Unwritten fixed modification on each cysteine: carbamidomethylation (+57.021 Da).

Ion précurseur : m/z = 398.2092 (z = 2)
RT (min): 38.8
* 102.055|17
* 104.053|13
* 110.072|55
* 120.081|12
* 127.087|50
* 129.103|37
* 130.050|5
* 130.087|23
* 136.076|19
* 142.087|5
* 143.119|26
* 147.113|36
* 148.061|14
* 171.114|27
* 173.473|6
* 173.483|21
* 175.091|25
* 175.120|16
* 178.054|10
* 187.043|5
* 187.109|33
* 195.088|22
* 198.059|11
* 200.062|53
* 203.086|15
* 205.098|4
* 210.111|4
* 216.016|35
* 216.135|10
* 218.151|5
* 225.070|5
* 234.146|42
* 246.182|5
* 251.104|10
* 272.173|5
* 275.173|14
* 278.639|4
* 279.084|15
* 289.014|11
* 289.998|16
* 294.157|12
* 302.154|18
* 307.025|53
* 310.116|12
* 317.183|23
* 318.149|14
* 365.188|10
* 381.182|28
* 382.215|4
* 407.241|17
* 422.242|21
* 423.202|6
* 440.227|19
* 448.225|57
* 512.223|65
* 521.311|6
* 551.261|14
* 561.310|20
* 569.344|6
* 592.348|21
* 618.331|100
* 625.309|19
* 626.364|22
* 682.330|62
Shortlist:
* LGIMM(+15.99)SK (likely, 70%)
* LGIM(+15.99)MSK (long shot, 30%)
Protein: Heterodisulfide reductase, iron-sulfur-binding subunit, putative (DVU_0849, Q72DT0)
Precursor neutral mass: 794.404 Da
Peaks accounted for (best match): 104.05 imm M; 129.10 y1-H2O; 130.09 y1-NH3; 143.12 a2; 147.11 y1; 171.11 b2; 216.14 y2-H2O; 234.15 y2; 302.15 internal-GIM; 317.18 y3-CH4SO; 381.18 y3; 448.23 y4-CH4SO; 512.22 y4; 561.31 y5-CH4SO; 618.33 y6-CH4SO; 625.31 y5; 682.33 y6
Likely interfering peptide: AMAVFGAK/2 at m/z 397.72, with 203.09 b2; 218.15 y2; 275.17 y3; 422.24 y4; 521.31 y5; 592.35 y6

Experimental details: The biological material was derived from Nitratidesulfovibrio vulgaris str. Hildenborough. Sample details: strain: Hildenborough DSM 644; material: whole cell pellet; treatment: no sulfamethoxazole; dose: 0 µM; medium: hydrogen, acetate, sulfate; time: day 31, late stationary phase; extract: tryptic digest of crude extract. enzyme=trypsin. Measured on Orbitrap Fusion (HCD).